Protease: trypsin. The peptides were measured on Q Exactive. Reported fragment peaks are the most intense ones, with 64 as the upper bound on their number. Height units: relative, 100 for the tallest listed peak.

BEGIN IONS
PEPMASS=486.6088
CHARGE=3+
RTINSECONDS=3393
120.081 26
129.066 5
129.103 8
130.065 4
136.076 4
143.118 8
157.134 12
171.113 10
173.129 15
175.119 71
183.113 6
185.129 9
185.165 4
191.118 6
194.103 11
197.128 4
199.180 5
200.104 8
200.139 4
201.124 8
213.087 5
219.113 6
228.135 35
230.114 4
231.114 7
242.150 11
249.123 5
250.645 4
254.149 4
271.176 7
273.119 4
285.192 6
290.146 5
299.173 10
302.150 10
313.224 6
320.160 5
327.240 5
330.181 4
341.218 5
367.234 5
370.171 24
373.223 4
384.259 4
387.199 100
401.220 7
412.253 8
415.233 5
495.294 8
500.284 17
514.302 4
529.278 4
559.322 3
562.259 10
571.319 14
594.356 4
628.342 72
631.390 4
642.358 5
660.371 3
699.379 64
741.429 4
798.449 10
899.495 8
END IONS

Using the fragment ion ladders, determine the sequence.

Precursor record: m/z 486.6088 | charge 3+ | neutral mass 1456.805 Da.

From a start of water plus a proton (19.018), the y ions read from the C-terminal end:
y1 175.119: +156.101 = R
y2 290.146: +115.027 = D
y3 387.199: +97.053 = P
y4 500.284: +113.085 = L/I
y5 571.319: +71.035 = A
y6 628.342: +57.023 = G
y7 699.379: +71.037 = A
y8 798.449: +99.070 = V
y9 899.495: +101.046 = T
Taking the last y ion from MH+ leaves 558.32 = an unresolved gap

The b ions, taken from the N-terminus, build up from a proton (1.007):
b? 228.135: +227.128 = a gap that fits A + R, or L/I + N, or Q + V (order open)
b? 341.218: +113.083 = L/I
b? 412.253: +71.035 = A
b? 559.322: +147.069 = F
b? 660.371: +101.049 = T

Partial sequence: {227.128}LAFTVAGALPDR. Each L may be isoleucine.

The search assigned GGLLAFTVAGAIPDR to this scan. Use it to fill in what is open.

GGL weighs 227.127, for the gap of 227.128.
Whole peptide: calculated 1456.804 Da, measured 1456.805.

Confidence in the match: near certain, 99%
Peak assignments: 120.081 immonium F; 129.066 int. AG; 143.118 int. GL-CO; 157.134 int. LA-CO; 171.113 int. GL; 173.129 int. TV-CO; 175.119 y1; 183.113 int. TV-H2O; 185.129 int. LA; 191.118 int. AF-CO; 194.103 y3++; 200.104 int. AGA; 200.139 a3; 201.124 int. TV; 213.087 int. PD; 219.113 int. AF; 228.135 b3; 231.114 int. FT-H2O; 242.150 int. GAI; 249.123 int. FT; 250.645 y4++; 273.119 y2-NH3; 290.146 y2; 299.173 int. VAGA; 302.150 int. AFT-H2O; 313.224 a4; 320.160 int. AFT; 341.218 b4; 370.171 y3-NH3; 384.259 a5; 387.199 y3; 412.253 b5; 500.284 y4; 559.322 b6; 571.319 y5; 628.342 y6; 642.358 b7-H2O; 660.371 b7; 699.379 y7; 741.429 b8-H2O; 798.449 y8; 899.495 y9